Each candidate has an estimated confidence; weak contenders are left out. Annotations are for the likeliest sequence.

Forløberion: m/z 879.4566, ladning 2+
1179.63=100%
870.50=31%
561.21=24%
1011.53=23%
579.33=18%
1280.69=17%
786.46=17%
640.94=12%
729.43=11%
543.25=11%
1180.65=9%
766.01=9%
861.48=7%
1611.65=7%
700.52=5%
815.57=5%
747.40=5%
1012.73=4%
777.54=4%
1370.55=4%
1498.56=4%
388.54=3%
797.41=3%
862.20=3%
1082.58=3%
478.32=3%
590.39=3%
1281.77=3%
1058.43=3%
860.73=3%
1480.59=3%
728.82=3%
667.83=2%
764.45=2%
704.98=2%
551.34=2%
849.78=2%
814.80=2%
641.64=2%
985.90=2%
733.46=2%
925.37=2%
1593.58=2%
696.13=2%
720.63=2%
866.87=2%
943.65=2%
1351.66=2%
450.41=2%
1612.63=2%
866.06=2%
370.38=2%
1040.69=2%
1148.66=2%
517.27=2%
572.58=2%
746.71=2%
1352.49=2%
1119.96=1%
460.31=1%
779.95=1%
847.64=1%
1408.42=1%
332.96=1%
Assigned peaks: y11 (1179.63), parent-H2O++ (870.50), b6-H2O (561.21), y9 (1011.53), b6 (579.33), y12 (1280.69), y15++ (786.46), y12++ (640.94), b8-H2O (729.43), y11 M+1 (1180.65), b16 (1611.65), y6 (700.52), y7 (815.57), b8 (747.40), y15-H2O++ (777.54), b14 (1370.55), b15 (1498.56), y7-H2O (797.41), y10 (1082.58), b5 (478.32), y11++ (590.39), y12 M+1 (1281.77), b11 (1058.43), b15-H2O (1480.59), y14++ (704.98), a6 (551.34), b10-H2O (925.37), b16 M+1 (1612.63)
Best match: GEYGATPAPVDQALQIK (99%)
Mods: none | Formula: C78H124N20O26 | Theoretical neutral mass: 1756.8996 Da | Precursor error: -0.5 ppm | Explained intensity: 78% | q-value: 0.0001 | Precursor neutral mass: 1756.899 Da | Order taken from the database: G1-E2, G4-A5, P9-V10, Q12-L14

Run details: Species in the dataset: Bathymodiolus thermophilus and Bathymodiolus azoricus. Sample details: material: gill tissue. Peptides were generated by digestion with trypsin. The fragment scans are low resolution (about ±0.5 m/z).